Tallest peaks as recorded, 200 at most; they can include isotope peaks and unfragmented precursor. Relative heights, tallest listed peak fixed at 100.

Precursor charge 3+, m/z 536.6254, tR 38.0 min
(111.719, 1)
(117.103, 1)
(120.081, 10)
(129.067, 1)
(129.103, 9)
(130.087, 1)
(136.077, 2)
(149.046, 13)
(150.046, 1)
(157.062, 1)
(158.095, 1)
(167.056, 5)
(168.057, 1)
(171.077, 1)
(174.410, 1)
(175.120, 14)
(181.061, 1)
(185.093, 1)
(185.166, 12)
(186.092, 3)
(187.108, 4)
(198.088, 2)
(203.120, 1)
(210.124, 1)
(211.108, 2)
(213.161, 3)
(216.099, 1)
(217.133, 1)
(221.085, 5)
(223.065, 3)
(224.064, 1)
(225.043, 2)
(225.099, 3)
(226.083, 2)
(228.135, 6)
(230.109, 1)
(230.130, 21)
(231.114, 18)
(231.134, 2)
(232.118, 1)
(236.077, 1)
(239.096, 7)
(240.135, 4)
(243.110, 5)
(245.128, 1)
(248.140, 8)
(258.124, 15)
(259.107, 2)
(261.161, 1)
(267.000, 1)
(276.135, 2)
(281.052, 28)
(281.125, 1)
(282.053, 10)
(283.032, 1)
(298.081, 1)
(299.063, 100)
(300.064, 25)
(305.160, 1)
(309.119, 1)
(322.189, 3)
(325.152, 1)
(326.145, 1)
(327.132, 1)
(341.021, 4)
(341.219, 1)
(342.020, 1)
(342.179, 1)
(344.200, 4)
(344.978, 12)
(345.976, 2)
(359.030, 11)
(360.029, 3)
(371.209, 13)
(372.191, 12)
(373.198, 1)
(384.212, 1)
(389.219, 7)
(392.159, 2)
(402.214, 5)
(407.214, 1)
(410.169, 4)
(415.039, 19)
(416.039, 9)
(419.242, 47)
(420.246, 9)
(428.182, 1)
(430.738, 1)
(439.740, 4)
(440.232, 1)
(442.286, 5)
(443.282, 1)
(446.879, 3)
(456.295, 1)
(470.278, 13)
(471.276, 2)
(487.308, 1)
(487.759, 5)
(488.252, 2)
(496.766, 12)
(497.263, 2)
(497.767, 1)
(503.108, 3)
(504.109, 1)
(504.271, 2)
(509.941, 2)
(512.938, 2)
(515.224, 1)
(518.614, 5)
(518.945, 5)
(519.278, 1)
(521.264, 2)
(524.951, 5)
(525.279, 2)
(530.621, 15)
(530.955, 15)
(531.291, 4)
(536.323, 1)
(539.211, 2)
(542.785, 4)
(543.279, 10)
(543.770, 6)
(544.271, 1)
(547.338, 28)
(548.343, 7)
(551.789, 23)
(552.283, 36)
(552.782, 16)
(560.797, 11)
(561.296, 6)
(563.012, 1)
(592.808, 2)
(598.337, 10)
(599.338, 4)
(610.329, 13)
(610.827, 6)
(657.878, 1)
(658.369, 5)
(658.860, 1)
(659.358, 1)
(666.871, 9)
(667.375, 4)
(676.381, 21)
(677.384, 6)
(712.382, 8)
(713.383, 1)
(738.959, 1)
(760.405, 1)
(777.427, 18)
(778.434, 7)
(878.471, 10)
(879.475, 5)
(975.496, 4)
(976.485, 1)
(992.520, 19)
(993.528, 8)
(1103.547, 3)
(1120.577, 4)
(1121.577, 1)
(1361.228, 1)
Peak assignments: 120.081 imm F | 158.095 y1-NH3 | 175.120 y1 | 185.166 LV-CO internal | 198.088 NT-H2O internal | 210.124 y3++ | 213.161 LV internal | 216.099 NT internal | 217.133 PF-CO internal | 228.135 VQ internal | 243.110 QN internal | 245.128 PF internal | 248.140 a2 | 258.124 b2-H2O | 259.107 b2-NH3 | 261.161 FL internal | 276.135 b2 | 305.160 y2-NH3 | 322.189 y2 | 341.219 LVQ internal | 342.179 VQN internal | 371.209 b3-H2O | 372.191 b3-NH3 | 373.198 b3-NH3 M+1 | 389.219 b3 | 402.214 y3-NH3 | 419.242 y3 | 420.246 y3 M+1 | 430.738 y7-H2O++ | 439.740 y7++ | 470.278 b4-H2O | 487.759 y8-H2O++ | 488.252 y8-NH3++ | 496.766 y8++ | 497.263 y8++ M+1 | 497.767 y8++ M+2 | 530.621 prec-H2O+++ | 530.955 prec-H2O+++ M+1 | 531.291 prec-H2O+++ M+2 | 547.338 y4 | 548.343 y4 M+1 | 551.789 y9-H2O++ | 552.283 y9-NH3++ | 552.782 y9-NH3++ M+1 | 560.797 y9++ | 561.296 y9++ M+1 | 598.337 b5-H2O | 599.338 b5-H2O M+1 | 610.329 y10++ | 610.827 y10++ M+1 | 658.369 y5-H2O | 659.358 y5-NH3 | 666.871 y11++ | 667.375 y11++ M+1 | 676.381 y5 | 677.384 y5 M+1 | 712.382 b6-H2O | 713.383 b6-H2O M+1 | 760.405 y6-NH3 | 777.427 y6 | 778.434 y6 M+1 | 878.471 y7 | 879.475 y7 M+1 | 975.496 y8-NH3 | 992.520 y8 | 993.528 y8 M+1 | 1103.547 y9-NH3 | 1120.577 y9 | 1121.577 y9 M+1
What it could be: {"QFLVQNTTEKPFR": "99%"}
Precursor error: +4.7 ppm | Share of listed intensity explained: 56% | Bond coverage: 11 of 12 | Taxon: Homo sapiens

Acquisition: The biological source of the sample is Homo sapiens. Fragmentation used: HCD.